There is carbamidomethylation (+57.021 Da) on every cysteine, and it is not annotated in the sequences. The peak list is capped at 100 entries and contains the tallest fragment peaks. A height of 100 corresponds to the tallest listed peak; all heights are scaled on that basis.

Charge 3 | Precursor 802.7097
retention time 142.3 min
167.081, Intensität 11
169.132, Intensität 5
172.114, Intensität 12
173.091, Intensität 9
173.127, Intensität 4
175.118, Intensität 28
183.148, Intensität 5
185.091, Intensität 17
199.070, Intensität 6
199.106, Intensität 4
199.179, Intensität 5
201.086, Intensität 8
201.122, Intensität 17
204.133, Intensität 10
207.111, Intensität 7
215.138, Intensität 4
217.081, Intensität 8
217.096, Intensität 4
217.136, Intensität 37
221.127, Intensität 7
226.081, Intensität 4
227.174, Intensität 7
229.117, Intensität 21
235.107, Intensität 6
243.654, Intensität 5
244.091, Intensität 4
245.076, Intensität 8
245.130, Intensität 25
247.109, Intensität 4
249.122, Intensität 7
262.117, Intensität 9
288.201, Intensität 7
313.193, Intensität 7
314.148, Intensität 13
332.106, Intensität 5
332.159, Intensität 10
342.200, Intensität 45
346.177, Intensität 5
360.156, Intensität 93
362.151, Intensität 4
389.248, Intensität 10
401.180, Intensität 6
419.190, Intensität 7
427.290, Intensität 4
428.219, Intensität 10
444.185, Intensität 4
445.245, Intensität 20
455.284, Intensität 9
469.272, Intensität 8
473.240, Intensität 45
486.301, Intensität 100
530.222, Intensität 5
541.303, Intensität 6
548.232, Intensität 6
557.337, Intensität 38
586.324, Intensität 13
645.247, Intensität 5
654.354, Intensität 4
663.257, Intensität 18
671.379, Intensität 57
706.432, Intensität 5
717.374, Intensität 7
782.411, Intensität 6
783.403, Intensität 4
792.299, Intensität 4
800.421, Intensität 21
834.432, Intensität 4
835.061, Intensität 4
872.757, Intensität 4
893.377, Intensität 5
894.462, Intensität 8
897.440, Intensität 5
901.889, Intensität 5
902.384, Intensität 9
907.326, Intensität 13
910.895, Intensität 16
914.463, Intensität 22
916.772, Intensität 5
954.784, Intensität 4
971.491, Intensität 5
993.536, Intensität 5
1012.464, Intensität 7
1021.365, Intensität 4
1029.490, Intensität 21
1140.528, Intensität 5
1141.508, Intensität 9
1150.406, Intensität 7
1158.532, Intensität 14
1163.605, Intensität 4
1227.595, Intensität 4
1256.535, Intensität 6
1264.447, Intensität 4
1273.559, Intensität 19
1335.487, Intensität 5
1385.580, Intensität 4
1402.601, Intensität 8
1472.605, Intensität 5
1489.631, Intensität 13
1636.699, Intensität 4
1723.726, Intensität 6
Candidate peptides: {"MLDLLPSFSEDEDNENAPTIR": "99%"}
Elemental formula: C102H160N26O39S
Monoisotopic mass: 2405.1057 Da
Precursor error: +0.7 ppm
Bond coverage: 19 of 20
From protein: E1 ubiquitin-activating enzyme (uba7, A0A671XK77)
Protein's organism: Sparus aurata
Stretches of unproven order: M1-L2
Ion assignments:
mz,ion
486.301,y(4)
360.156,b(3)
671.379,y(6)
473.240,b(4)
342.200,internal LDL
557.337,y(5)
217.136,a(2)
175.118,y(1)
245.130,b(2)
914.463,y(8)
229.117,internal LD
1029.490,y(9)
800.421,y(7)
445.245,a(4)
1273.559,y(11)
663.257,internal PSFSED
201.122,internal LD-CO
185.091,internal PS
910.895,y(16)++
1158.532,y(10)
1489.631,y(13)
586.324,b(5)
167.081,internal PS-H2O
332.159,a(3)
389.248,y(3)
1141.508,y(10)-NH3
455.284,internal LDLL
902.384,y(16)-NH3++
469.272,y(4)-NH3
1402.601,y(12)
217.081,internal SE
245.076,internal ED
1012.464,y(9)-NH3
227.174,internal LL
288.201,y(2)
419.190,internal PSFS
207.111,internal SF-CO
235.107,internal SF
548.232,internal PSFSE
1256.535,y(11)-NH3
199.070,internal SE-H2O
1723.726,y(15)
782.411,y(7)-H2O
897.440,y(8)-NH3
1140.528,y(10)-H2O
243.654,y(4)++
1472.605,y(13)-NH3
901.889,y(16)-H2O++
199.179,internal LL-CO
332.106,internal SED
244.091,internal NE
215.138,internal TI
217.096,internal SF-H2O
1636.699,y(14)
654.354,y(6)-NH3
199.106,internal PT
1385.580,y(12)-NH3
226.081,internal NE-H2O

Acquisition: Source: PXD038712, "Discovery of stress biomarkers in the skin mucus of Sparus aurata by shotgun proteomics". This one is from Sparus aurata. Recorded for this sample: material: skin mucus; treatment: hypoxia. Proteins were proteolysed with trypsin. The instrument was Q Exactive.